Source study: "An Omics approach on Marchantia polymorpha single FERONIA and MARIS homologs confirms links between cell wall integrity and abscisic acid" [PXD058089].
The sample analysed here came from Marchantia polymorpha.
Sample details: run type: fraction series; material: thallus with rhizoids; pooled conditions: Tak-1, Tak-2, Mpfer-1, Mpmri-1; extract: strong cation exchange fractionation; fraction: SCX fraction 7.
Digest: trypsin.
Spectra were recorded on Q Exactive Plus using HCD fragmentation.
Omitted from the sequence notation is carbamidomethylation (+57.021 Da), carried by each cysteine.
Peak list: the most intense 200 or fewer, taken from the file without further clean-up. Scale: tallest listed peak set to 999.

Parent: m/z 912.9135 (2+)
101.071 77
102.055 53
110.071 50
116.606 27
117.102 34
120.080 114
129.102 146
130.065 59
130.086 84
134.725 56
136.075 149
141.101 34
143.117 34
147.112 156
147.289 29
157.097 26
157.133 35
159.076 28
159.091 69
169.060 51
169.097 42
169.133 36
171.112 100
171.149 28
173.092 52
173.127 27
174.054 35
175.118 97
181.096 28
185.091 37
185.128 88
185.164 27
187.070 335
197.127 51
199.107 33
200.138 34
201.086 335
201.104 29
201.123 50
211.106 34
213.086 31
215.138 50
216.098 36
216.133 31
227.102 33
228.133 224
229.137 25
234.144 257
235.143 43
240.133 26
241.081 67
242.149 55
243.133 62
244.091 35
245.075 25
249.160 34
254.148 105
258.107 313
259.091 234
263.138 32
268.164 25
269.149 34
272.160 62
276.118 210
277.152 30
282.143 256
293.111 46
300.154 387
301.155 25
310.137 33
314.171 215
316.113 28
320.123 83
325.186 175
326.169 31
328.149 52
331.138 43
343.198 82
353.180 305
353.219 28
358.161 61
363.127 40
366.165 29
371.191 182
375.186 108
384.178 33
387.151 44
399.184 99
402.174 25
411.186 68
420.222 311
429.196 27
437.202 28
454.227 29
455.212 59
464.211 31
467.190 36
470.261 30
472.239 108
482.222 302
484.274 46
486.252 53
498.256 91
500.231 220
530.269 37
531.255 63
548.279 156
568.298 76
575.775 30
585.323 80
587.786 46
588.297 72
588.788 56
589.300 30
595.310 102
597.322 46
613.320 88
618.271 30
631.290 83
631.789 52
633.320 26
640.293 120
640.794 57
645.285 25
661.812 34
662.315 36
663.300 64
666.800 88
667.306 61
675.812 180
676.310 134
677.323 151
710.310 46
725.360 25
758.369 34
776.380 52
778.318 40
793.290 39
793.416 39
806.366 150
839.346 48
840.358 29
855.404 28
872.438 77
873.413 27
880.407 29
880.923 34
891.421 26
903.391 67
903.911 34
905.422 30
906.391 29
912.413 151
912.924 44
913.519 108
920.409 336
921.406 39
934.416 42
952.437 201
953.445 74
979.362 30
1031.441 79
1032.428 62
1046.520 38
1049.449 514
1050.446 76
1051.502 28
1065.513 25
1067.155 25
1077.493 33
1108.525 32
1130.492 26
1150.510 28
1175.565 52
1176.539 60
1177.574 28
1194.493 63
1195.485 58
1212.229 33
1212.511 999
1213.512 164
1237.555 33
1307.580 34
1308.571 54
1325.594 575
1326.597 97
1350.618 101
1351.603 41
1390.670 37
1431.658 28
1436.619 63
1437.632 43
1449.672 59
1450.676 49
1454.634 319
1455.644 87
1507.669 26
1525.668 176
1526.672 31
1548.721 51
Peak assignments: y1 (147.112), y2 (234.144), y3 (420.222), y4 (548.279), y5 (677.323), y6 (806.366), y7 (920.409), y8 (1049.449), y9 (1212.511), y10 (1325.594), y10(2+) (663.300), y11 (1454.634), y12 (1525.668), b2 (187.070), b3 (300.154), b4 (371.191), b5 (500.231), b6 (613.320), b7 (776.380), b8 (905.422), y1-H2O (129.102), y1-NH3 (130.086), y2-H2O (216.133), y4-H2O (530.269), y4-NH3 (531.255), y8-H2O (1031.441), y8-NH3 (1032.428), y9-H2O (1194.493), y10-H2O (1307.580), y10-NH3 (1308.571), y11-H2O (1436.619), y12-H2O (1507.669), b2-H2O (169.060), b3-H2O (282.143), b4-H2O (353.180), b5-H2O (482.222), b6-H2O (595.310), b7-H2O (758.369), b10-H2O (1130.492), a1 (102.055), a2 (159.076), a3 (272.160), a4 (343.198), a5 (472.239), a6 (585.323), precursor-H2O(2+) (903.911), internal GL-CO (143.117), internal LA-CO (157.133), internal GL (171.112), internal AE-CO (173.092), internal LA (185.128), internal AE (201.086), internal EL-CO (215.138), internal EN-CO (216.098), internal EE-H2O (241.081), internal GLA (242.149), internal EL (243.133), internal EN (244.091), internal LY-CO (249.160), internal EQ (258.107), internal EE (259.091), internal LY (277.152), internal YE (293.111), internal LAE (314.171), internal EEQ (387.151), internal QWS (402.174), imm(Q) (101.071), imm(Y) (136.075), imm(W) (159.091), b3+i (301.155), y7+i (921.406), y8+i (1050.446), y9+i (1213.512), y10+i (1326.597), y11-H2O+i (1437.632), y11+i (1455.644), y12+i (1526.672)
Candidate sequences:
  EGLAELYENEEQWSK - 0.90
Modifications: none
Elemental formula: C80H117N19O30
Mass error: -4.9 ppm
Backbone bonds with an ion: 13 of 14
Protein match: COP9 signalosome complex subunit 4 (AXG93_267s1160, A0A176VJ99)
Organism: Marchantia polymorpha
Measured neutral mass: 1823.812 Da